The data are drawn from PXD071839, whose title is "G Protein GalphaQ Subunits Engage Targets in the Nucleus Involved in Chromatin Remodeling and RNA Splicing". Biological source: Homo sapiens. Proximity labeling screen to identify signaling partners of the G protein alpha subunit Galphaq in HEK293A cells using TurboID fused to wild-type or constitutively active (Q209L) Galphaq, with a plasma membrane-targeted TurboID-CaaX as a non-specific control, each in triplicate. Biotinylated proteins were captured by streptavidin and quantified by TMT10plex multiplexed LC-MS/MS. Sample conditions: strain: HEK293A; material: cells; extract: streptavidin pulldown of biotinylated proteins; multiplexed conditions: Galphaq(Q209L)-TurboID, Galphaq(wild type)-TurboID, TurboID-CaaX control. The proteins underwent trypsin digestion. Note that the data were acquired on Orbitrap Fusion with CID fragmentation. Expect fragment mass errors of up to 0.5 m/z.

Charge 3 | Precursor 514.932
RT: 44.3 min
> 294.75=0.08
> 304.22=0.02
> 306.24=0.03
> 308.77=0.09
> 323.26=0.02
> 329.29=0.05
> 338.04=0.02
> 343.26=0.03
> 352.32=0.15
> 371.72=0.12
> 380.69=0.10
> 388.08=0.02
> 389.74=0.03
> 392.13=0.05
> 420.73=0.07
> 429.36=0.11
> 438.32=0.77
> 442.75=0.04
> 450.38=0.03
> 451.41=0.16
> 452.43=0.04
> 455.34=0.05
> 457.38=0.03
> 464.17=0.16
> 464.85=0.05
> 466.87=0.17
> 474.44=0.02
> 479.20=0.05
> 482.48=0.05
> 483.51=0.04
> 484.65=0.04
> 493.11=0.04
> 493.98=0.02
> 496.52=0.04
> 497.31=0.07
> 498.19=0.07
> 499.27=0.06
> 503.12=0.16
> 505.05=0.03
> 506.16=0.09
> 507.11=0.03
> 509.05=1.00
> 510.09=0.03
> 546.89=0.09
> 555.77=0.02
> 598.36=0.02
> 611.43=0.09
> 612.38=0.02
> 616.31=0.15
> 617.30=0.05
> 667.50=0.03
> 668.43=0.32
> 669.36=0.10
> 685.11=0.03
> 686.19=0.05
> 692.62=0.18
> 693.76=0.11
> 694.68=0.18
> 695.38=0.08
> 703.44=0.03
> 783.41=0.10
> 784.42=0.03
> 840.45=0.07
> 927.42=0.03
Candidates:
- [+304.2071]-SSHSGN[+0.9840]GC[+57.0215]K[+304.2071] (prob. 99%)
PTMs: a TMTpro tag on the N-terminus, deamidation on N6, carbamidomethylation on C8 and a TMTpro tag on K9; Chemical formula: C50[13C]14H105N15[15N]4O22S; Monoisotopic mass: 1541.7753 Da; From protein: Lathosterol oxidase (SC5D, O75845); Residues: 278-286; Protein's organism: Homo sapiens; Precursor neutral mass: 1541.774 Da
Peak identities: 451.41 = y1; 611.43 = y2; 668.43 = y3; 783.41 = y4; 840.45 = y5; 420.73 = y5^2; 927.42 = y6; 464.17 = y6^2; 616.31 = b3; 308.77 = b3^2; 703.44 = b4; 352.32 = b4^2; 380.69 = b5^2; 438.32 = b6^2; 466.87 = b7^2; 546.89 = b8^2; 598.36 = b3-H2O; 371.72 = b5-H2O^2; 429.36 = b6-H2O^2; 509.05 = p-H2O^3; 452.43 = y1 M+1; 612.38 = y2 M+1; 617.30 = b3 M+1; 669.36 = y3 M+1; 784.42 = y4 M+1